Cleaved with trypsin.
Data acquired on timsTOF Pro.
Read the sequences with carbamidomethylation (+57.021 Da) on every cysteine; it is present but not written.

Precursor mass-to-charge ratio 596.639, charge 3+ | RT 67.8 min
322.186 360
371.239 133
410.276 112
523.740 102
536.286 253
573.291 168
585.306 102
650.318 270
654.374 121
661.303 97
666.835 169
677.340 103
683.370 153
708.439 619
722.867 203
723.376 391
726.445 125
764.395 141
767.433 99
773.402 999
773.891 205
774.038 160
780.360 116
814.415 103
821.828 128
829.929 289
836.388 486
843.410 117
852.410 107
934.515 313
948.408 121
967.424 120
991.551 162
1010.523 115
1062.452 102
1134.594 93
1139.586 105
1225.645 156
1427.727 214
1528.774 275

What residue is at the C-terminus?
R, arginine.

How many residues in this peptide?
It has 15 residues.

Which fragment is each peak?
322.186 = y2 +FR | 536.286 = y4 +VD | 650.318 = y5 +N | 836.388 = y7 +GE | 722.867 = y12++ | 773.402 = y13++ +T | 726.445 = b6 | 948.408 = y8-NH3 | 1427.727 = y12-NH3 | 1528.774 = y13-NH3 | 764.395 = y13-H2O++ | 708.439 = b6-H2O | 991.551 = b9-H2O | 371.239 = int. TLR

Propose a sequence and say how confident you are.
ELTLRLPEGENVDFR
Confidence: secure, 99%
Alternative assignments: -

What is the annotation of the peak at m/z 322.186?
The peak at m/z 322.186 is the ion y2, which here means the last 2 residues (FR), charge 1+.

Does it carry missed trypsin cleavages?
Cleavage did not occur after R5; the total is 1.

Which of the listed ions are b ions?
b6.